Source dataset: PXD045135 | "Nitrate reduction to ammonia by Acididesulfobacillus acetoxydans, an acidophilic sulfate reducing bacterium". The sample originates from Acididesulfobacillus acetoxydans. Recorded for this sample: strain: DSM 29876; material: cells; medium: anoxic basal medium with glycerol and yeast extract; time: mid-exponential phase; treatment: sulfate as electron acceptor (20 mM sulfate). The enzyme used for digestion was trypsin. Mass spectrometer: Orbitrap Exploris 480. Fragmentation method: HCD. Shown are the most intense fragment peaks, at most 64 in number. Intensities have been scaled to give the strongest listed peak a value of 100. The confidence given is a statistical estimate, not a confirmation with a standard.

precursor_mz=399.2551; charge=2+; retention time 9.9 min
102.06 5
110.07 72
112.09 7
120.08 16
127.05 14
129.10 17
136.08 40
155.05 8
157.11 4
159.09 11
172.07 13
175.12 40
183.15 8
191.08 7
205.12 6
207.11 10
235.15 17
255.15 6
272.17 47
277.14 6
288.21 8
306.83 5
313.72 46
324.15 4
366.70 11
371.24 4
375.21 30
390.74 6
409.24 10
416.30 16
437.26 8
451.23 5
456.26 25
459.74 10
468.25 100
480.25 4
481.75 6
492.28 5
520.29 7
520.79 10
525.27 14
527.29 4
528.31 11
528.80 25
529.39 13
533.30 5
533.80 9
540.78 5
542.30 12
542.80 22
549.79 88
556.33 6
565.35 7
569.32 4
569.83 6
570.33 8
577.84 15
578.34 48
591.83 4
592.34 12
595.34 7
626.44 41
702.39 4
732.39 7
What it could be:
1. GNPLKLR | almost certain
Mods: none
Elemental formula: C35H64N12O9
Precursor mass error: +4.7 ppm
Explained intensity: 19%
Backbone bonds with an ion: 5 of 6
Protein match: Molybdopterin molybdenumtransferase (DEACI_1417, A0A8S0W7T0)
Location: 497-503
Protein's organism: Acididesulfobacillus acetoxydans
Peak labels:
175.12: y1
288.21: y2
416.30: y3
529.39: y4
626.44: y5
313.72: y5^2
172.07: b2
157.11: y1-H2O
155.05: b2-NH3
112.09: imm(R-NH3)